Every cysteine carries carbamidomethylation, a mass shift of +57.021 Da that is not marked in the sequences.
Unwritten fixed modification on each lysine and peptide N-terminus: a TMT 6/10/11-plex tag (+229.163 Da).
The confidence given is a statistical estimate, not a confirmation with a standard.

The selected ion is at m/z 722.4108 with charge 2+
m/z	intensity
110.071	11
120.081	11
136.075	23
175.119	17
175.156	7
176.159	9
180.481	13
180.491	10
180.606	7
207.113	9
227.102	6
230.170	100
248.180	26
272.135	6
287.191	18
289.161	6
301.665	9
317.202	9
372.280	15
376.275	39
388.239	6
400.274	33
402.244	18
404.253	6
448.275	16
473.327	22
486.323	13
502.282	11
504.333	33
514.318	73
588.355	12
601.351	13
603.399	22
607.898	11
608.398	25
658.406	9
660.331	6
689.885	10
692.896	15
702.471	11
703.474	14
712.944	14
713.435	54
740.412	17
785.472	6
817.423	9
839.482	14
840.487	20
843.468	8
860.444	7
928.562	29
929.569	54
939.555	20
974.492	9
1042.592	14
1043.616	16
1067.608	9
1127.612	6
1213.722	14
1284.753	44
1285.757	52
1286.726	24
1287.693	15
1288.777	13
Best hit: SANVIAQEIGGR
Confidence: high
Molecular formula: C58[13C]4H107N18[15N]O20
Calculated mass: 1442.8044 Da
Mass error: +1.8 ppm
Matched intensity: 17%
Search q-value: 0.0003
Precursor neutral mass: 1442.807 Da
Assigned peaks:
110.071	11	n/a
120.081	11	n/a
136.075	23	n/a
175.119	17	y1
175.156	7	n/a
176.159	9	n/a
180.481	13	n/a
180.491	10	n/a
180.606	7	n/a
207.113	9	n/a
227.102	6	n/a
230.170	100	intact tag
248.180	26	n/a
272.135	6	y3-NH3
287.191	18	n/a
289.161	6	y3
301.665	9	n/a
317.202	9	b1
372.280	15	n/a
376.275	39	n/a
388.239	6	b2
400.274	33	n/a
402.244	18	y4
404.253	6	n/a
448.275	16	n/a
473.327	22	n/a
486.323	13	n/a
502.282	11	b3
504.333	33	n/a
514.318	73	n/a
588.355	12	n/a
601.351	13	b4
603.399	22	n/a
607.898	11	n/a
608.398	25	n/a
658.406	9	n/a
660.331	6	n/a
689.885	10	n/a
692.896	15	n/a
702.471	11	n/a
703.474	14	n/a
712.944	14	n/a
713.435	54	n/a
740.412	17	n/a
785.472	6	b6
817.423	9	n/a
839.482	14	n/a
840.487	20	n/a
843.468	8	y8
860.444	7	n/a
928.562	29	n/a
929.569	54	n/a
939.555	20	n/a
974.492	9	n/a
1042.592	14	n/a
1043.616	16	n/a
1067.608	9	n/a
1127.612	6	y11
1213.722	14	n/a
1284.753	44	n/a
1285.757	52	n/a
1286.726	24	n/a
1287.693	15	n/a
1288.777	13	n/a

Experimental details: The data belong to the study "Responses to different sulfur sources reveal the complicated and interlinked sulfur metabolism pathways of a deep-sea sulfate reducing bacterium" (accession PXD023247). The sample material stems from Oceanidesulfovibrio marinus. Experimental condition: run type: fraction series; strain: CS1; material: cells. The sample was digested using trypsin. The instrument was Q Exactive Plus, and the fragmentation method was HCD.